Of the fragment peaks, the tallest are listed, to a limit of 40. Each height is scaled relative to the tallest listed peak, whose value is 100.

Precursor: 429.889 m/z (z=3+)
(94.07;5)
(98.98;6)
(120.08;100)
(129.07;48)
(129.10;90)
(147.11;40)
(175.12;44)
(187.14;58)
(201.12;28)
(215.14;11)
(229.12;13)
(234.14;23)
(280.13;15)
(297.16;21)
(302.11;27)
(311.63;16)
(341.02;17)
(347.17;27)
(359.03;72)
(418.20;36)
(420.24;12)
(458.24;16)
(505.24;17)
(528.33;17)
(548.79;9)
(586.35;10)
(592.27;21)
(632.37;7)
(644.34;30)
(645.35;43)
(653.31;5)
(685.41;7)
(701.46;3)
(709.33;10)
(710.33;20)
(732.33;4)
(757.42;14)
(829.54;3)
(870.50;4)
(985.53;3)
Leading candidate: SSQDLLSVHSSK (very likely)
Mods: none | Elemental formula: C53H90N16O21 | Theoretical neutral mass: 1286.6466 Da | Bond coverage: 6 of 11 | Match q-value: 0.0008 | Protein match: MKIAA0218 protein (Tatdn2, Q571H2) | Residues: 450-461 | Measured neutral mass: 1286.645 Da
Peak labels: 129.10 y1-H2O | 147.11 y1 | 234.14 y2 | 458.24 y4 | 548.79 y10-NH3 2+ | 757.42 y7 | 870.50 y8 | 985.53 y9

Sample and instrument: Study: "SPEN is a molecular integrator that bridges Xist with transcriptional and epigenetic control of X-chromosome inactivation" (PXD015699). Sample organism: Mus musculus. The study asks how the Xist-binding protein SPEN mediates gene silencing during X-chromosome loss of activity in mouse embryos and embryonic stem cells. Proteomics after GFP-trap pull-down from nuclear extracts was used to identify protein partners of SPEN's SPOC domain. Proteins were subjected to digestion with trypsin. The fragmentation method was HCD, and the measurements were made on Q Exactive HF-X.